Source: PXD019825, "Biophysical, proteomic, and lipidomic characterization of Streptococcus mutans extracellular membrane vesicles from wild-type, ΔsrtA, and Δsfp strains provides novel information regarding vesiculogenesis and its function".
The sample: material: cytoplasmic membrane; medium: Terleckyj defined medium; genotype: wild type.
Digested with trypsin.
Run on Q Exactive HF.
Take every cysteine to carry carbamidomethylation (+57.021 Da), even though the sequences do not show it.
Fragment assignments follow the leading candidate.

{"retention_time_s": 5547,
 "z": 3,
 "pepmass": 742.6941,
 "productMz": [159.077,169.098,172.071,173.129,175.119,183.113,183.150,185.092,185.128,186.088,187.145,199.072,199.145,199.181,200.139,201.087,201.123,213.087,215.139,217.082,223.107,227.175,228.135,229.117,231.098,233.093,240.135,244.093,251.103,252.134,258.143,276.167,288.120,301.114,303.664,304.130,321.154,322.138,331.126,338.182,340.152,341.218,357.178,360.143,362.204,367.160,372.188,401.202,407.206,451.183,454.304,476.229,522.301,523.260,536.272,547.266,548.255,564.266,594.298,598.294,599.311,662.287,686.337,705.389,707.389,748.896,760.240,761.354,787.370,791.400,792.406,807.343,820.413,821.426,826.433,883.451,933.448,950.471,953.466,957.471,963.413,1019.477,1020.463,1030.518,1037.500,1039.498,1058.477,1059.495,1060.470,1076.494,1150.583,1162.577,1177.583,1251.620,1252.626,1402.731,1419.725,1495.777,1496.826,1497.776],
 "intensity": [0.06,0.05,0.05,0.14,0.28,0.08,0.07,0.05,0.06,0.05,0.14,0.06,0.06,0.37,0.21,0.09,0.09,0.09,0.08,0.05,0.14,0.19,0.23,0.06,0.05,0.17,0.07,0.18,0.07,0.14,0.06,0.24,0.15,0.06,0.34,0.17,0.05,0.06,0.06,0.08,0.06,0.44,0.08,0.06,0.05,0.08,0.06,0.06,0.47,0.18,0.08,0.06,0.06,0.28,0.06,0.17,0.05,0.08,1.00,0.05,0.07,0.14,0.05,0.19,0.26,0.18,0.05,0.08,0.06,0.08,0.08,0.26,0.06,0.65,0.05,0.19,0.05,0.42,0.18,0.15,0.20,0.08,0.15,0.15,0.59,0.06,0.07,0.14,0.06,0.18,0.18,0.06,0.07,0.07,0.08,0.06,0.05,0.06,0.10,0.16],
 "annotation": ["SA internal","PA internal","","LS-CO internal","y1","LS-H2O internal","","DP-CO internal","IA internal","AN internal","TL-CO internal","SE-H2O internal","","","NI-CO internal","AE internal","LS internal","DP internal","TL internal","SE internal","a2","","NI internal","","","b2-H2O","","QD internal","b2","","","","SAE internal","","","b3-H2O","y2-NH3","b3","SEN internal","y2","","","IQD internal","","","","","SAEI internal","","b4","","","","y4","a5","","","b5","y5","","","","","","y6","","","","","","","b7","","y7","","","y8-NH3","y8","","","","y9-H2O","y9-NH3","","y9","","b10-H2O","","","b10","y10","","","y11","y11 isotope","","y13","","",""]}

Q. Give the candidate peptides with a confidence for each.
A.
- YSAEIQDPATLSENIANAYR - 99%
Probable second peptide in the scan: GVTEEVATVADGQVLPITQVHDPVFSQK (4+, m/z 741.89): b3 258.14, y3 362.20, b7 686.34, y6 705.39, y7 820.41, y8 957.47